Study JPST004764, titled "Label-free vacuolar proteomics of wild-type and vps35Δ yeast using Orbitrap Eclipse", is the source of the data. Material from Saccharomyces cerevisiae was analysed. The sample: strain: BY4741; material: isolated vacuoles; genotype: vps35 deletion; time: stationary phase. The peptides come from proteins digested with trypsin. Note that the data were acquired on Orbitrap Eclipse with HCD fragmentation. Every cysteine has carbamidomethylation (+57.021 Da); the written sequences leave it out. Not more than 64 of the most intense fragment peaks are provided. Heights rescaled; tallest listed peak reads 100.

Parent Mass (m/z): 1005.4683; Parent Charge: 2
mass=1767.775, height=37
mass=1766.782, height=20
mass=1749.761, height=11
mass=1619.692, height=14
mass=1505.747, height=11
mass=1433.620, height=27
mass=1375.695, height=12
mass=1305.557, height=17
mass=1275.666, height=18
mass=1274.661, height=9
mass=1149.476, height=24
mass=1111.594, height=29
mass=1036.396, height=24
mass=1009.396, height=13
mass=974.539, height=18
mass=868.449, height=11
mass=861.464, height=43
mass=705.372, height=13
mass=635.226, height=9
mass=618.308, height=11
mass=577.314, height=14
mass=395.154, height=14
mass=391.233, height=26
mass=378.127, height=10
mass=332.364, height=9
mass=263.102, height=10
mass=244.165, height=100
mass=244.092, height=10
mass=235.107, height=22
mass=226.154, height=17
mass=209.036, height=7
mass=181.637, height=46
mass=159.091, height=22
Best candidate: DFDQETYHIGVQWFPK
Confidence in the match: 99%
Not ruled out: none found
Modified residues: none
Protein's organism: Saccharomyces cerevisiae
Measured neutral mass: 2008.922 Da
Peptide ends: one end was not made by the enzyme
Residues whose order the peaks leave open: D1-F2, Q4-E5, G10-V11, P15-K16
Assigned peaks: 244.165 y2; 391.233 y3; 577.314 y4; 705.372 y5; 861.464 y7; 974.539 y8; 1111.594 y9; 1274.661 y10; 1375.695 y11; 263.102 b2; 378.127 b3; 635.226 b5; 1036.396 b8; 1149.476 b9; 1305.557 b11; 1433.620 b12; 1619.692 b13; 1766.782 b14; 226.154 y2-H2O; 1749.761 b14-NH3; 235.107 a2; 244.092 internal-DQ; 159.091 W immonium; 1767.775 b14 iso1